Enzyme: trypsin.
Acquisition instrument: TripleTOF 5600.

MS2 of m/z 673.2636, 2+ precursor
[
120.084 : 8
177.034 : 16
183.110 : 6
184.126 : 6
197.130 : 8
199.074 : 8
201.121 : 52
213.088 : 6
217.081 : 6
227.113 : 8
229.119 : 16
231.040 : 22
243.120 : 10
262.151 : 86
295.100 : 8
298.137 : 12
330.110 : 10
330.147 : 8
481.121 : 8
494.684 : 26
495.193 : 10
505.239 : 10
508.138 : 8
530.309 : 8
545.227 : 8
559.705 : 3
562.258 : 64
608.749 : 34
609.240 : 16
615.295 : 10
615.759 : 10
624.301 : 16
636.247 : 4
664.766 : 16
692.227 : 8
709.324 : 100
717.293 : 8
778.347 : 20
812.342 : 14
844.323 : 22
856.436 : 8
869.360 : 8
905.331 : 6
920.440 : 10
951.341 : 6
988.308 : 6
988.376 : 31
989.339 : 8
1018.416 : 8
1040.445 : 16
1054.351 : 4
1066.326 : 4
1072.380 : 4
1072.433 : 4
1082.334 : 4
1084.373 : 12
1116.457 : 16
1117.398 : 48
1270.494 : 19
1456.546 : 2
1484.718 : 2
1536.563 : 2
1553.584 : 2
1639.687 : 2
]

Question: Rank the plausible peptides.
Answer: {"DIC(+305.07)FGQDSR": 0.90}

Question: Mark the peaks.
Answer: a2 = 201.121, b2 = 229.119, y2 = 262.151, y4 = 505.239, y5-NH3 = 545.227, y5 = 562.258, y6 = 709.324, b6-H2O = 951.341, b7 = 1084.373, y7 = 1117.398

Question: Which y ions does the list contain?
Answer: y2, y4, y5, y6 and y7.

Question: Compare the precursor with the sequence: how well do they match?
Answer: Error +3.9 ppm vs. calculated m/z 673.2610.

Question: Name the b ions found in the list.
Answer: b2 and b7.

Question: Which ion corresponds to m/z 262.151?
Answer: The ion y2 gives the peak at m/z 262.151; it corresponds to the last 2 residues (SR), charge 1+.